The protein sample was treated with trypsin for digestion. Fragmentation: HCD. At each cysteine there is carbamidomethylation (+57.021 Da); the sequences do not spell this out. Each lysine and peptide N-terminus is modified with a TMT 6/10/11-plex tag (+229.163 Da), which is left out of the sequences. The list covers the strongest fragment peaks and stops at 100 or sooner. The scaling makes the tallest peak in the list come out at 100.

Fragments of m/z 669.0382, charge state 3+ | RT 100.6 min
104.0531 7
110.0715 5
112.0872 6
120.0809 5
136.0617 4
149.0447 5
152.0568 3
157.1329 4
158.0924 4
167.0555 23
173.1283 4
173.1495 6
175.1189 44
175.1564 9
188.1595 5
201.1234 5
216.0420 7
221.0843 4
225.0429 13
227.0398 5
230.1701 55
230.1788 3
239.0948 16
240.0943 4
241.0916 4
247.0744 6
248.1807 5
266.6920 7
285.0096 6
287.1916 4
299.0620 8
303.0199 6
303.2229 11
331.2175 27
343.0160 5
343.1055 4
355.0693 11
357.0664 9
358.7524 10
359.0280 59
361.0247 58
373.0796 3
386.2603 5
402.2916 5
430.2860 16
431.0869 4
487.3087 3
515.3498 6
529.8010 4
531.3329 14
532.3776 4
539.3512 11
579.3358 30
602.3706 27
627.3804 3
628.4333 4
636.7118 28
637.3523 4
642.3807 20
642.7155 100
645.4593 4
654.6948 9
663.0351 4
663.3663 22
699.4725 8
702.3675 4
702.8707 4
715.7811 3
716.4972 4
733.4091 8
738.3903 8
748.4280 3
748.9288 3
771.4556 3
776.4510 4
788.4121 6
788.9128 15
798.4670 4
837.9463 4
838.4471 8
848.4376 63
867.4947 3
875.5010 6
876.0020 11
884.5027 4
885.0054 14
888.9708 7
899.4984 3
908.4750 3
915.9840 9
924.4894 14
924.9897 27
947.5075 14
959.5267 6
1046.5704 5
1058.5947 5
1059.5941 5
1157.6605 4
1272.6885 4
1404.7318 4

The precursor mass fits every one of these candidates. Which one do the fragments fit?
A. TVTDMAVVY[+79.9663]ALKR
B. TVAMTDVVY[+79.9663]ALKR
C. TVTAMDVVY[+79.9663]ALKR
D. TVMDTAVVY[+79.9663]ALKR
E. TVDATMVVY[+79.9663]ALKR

Candidate C, TVTAMDVVY[+79.9663]ALKR. Matched b and y ions: 20 for A, 21 for B, 23 for C, 19 for D and 19 for E.

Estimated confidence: almost certain, 99%
Explained peaks: 848.4376 = b6+; 230.1701 = tag ion; 175.1189 = y1+; 579.3358 = y7++; 331.2175 = b1+; 602.3706 = b4+; 663.3663 = prec-NH3+++; 430.2860 = b2+; 947.5075 = b7+; 531.3329 = b3+; 303.2229 = a1+; 358.7524 = y4++; 733.4091 = b5+; 699.4725 = y4-NH3+; 216.0420 = imm(Y(ph)); 104.0531 = imm(M); 266.6920 = y2++; 515.3498 = y2-NH3+; 112.0872 = imm(R-NH3); 959.5267 = y5+; 788.4121 = y11++; 402.2916 = a2+; 1046.5704 = b8+; 1059.5941 = y6+ M+1; 1058.5947 = y6+; 645.4593 = y3+; 529.8010 = y6++; 1157.6605 = y7+; 702.8707 = y9++ M+1; 837.9463 = y12++; 702.3675 = y9++; 532.3776 = y2+; 716.4972 = y4+; 663.0351 = prec-H2O+++; 158.0924 = y1-NH3+; 628.4333 = y3-NH3+; 1272.6885 = y8+